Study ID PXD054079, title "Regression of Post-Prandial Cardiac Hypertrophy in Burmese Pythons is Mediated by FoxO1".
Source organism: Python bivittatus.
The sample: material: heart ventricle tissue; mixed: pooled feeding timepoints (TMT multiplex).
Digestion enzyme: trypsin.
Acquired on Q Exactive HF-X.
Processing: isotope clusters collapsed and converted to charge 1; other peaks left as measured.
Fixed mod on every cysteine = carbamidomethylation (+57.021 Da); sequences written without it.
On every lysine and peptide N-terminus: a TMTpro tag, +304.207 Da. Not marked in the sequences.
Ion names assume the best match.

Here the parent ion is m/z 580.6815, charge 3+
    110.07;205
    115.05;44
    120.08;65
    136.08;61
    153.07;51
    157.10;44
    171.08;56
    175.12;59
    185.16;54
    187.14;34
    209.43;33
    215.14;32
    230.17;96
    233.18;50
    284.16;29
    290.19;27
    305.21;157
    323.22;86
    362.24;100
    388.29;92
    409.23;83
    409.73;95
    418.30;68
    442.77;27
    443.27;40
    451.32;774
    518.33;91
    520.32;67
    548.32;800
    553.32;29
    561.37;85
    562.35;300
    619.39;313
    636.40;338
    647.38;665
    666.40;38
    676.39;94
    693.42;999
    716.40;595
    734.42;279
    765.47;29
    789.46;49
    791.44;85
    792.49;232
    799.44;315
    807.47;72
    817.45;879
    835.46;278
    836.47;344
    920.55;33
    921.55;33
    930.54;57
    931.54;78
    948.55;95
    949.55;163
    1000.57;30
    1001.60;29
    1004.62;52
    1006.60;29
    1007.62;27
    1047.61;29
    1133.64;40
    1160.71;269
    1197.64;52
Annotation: 451.32: y1; 290.19: y2++; 636.40: y3; 693.42: y4; 792.49: y5; 362.24: b1; 548.32: b2; 647.38: b3; 734.42: b4; 835.46: b5; 948.55: b6; 1047.61: b7; 561.37: y2-H2O; 562.35: y2-NH3; 676.39: y4-NH3; 716.40: b4-H2O; 817.45: b5-H2O; 930.54: b6-H2O; 520.32: a2; 619.39: a3; 807.47: a5; 920.55: a6; 115.05: int. GG; 157.10: int. VG; 187.14: int. TL-CO; 215.14: int. TL; 305.21: intact tag; 921.55: a6 isotope
Suggested sequence: GWVSTLVGGQK
Confidence: almost certain
Alternative assignments: none
Modifications: only the fixed ones
Calculated mass: 1739.0227 Da
Precursor error: -0.0 ppm
Cleavages seen: 10 of 10
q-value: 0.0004
Protein: Insulin-degrading enzyme (IDE, A0A9F5J2X2)
Location: 313-323
Residues whose order the peaks leave open: none